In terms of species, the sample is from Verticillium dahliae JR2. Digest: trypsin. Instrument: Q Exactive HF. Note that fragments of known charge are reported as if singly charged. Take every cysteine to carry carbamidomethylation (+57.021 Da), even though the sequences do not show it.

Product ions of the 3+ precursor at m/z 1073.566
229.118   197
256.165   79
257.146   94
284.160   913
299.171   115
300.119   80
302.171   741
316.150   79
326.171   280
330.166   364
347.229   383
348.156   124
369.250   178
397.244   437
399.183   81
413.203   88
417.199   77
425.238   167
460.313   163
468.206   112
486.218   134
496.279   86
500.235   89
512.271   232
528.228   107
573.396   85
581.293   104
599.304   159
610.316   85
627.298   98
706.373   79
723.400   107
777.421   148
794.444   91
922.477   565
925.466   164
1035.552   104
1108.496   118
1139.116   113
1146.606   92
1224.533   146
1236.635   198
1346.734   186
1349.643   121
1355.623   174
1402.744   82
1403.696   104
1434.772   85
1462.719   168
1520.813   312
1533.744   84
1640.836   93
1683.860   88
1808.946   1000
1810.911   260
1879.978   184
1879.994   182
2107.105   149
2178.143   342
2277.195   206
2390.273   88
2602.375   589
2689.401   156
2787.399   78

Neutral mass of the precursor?
3217.676 Da. Working: subtract the proton mass 1.00728 from the m/z, then multiply by 3.

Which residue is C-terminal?
Lysine [K].

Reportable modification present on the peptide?
No, none.

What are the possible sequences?
SLTIDSPDIVANLAPAFEKYNEEQLITVK (99%)

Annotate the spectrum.
y3 (347.229) | y4 (460.313) | y5 (573.396) | y10 (1236.635) | y15 (1808.946) | y16 (1879.978) | y18 (2107.105) | y19 (2178.143) | y20 (2277.195) | y20++ (1139.116) | y21 (2390.273) | y23 (2602.375) | y24 (2689.401) | b3 (302.171) | y10-NH3++ (610.316) | y11-H2O (1346.734) | y25-NH3 (2787.399) | b3-H2O (284.160) | b4-H2O (397.244) | b5-H2O (512.271) | b6-H2O (599.304) | int(ID) (229.118) | int(ANL) (299.171) | int(DSP) (300.119) | int(IDS) (316.150) | int(PDI) (326.171) | int(TID) (330.166) | int(AFE) (348.156) | int(IDSP) (413.203) | int(TIDS) (417.199) | int(PDIV) (425.238) | int(PDIVA) (496.279) | int(EEQL) (500.235)

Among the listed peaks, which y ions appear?
y3, y4, y5, y10, y15, y16, y18, y19, y20, y21, y23 and y24.

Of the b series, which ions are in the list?
b3.